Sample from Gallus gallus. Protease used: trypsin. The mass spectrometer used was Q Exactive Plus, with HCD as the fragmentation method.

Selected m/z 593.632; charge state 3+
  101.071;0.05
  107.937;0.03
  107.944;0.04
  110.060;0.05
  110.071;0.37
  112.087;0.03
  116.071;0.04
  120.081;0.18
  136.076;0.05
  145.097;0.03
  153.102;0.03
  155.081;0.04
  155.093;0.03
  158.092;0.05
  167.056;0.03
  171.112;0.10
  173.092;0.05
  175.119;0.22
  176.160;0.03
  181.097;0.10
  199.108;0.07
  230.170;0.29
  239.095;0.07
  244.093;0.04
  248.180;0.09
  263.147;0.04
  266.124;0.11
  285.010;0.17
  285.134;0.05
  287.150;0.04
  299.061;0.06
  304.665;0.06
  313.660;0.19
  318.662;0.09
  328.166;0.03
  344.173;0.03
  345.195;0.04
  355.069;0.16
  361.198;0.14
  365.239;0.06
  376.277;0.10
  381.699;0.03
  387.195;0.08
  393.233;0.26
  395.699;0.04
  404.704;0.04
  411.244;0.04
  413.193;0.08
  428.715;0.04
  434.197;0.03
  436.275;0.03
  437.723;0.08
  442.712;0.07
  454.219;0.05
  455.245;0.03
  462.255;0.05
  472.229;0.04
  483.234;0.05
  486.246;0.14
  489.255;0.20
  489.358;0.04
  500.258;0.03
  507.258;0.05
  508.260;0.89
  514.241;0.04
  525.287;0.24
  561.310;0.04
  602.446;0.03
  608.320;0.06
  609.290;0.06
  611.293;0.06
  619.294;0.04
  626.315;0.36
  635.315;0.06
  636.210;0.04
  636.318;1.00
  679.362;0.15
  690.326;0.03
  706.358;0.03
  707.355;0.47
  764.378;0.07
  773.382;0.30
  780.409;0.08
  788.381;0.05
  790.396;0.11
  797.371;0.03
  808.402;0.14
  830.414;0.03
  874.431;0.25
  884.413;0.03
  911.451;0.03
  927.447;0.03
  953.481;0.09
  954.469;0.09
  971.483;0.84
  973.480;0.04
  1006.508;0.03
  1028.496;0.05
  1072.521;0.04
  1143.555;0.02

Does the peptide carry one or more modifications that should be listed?
Yes (a TMT 6/10/11-plex tag on the N-terminus and deamidation on N2).

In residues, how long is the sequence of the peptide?
A total of 12 residues.

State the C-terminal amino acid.
It is arginine (R).

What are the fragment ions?
  101.071 immonium Q
  110.071 immonium H
  112.087 immonium R-NH3
  120.081 immonium F
  136.076 immonium Y
  145.097 AT-CO internal
  155.081 AT-H2O internal
  158.092 y(1)-NH3
  171.112 TP-CO internal
  173.092 AT internal
  175.119 y(1)
  181.097 TP-H2O internal
  199.108 TP internal
  230.170 tag ion
  244.093 N(+0.98)Q internal
  266.124 HQ internal
  285.134 FH internal
  313.660 y(4) 2+
  344.173 y(2)-NH3
  361.198 y(2)
  365.239 a(1)
  387.195 y(5) 2+
  393.233 b(1)
  413.193 FHQ internal
  428.715 y(6)-H2O 2+
  437.723 y(6) 2+
  472.229 y(3)-NH3
  483.234 PTFH internal
  486.246 y(7) 2+
  489.255 y(3)
  508.260 b(2)
  514.241 TFHQ internal
  608.320 a(3)
  609.290 y(4)-NH3
  611.293 PTFHQ internal
  619.294 b(3)-NH3
  626.315 y(4)
  636.318 b(3)
  679.362 a(4)
  690.326 b(4)-NH3
  707.355 b(4)
  773.382 y(5)
  780.409 a(5)
  790.396 b(5)-H2O
  797.371 PTFHQW internal
  808.402 b(5)
  874.431 y(6)
  953.481 y(7)-H2O
  971.483 y(7)
  1006.508 b(7)
  1072.521 y(8)

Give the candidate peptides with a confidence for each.
(+229.16)-YN(+0.98)QATPTFHQWR
Estimated confidence: 0.99